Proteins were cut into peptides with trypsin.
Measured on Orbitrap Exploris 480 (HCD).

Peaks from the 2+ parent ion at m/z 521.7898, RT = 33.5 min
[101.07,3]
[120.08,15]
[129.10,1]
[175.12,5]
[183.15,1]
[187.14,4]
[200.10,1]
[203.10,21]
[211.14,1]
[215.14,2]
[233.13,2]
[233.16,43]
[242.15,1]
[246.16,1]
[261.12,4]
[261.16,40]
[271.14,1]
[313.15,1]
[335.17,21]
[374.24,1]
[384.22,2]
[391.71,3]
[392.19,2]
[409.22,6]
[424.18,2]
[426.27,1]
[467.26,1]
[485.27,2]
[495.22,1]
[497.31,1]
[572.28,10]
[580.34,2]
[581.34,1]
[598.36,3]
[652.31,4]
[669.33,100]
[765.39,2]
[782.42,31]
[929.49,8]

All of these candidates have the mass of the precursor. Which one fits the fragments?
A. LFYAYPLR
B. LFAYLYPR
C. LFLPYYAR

Which one? C, LFLPYYAR. Matches among the b and y ions: 5 for A, 5 for B and 11 for C.

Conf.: secure
Peak assignments: y1 175.12, y2 246.16, y3 409.22, y4 572.28, y5 669.33, y5++ 335.17, y6 782.42, y6++ 391.71, y7 929.49, b2 261.16, b3 374.24, y3-NH3 392.19, y5-NH3 652.31, y6-NH3 765.39, a2 233.16, int(LP-CO) 183.15, int(LP) 211.14, int(PY) 261.12, int(PYY) 424.18, int(PYYA) 495.22, imm(F) 120.08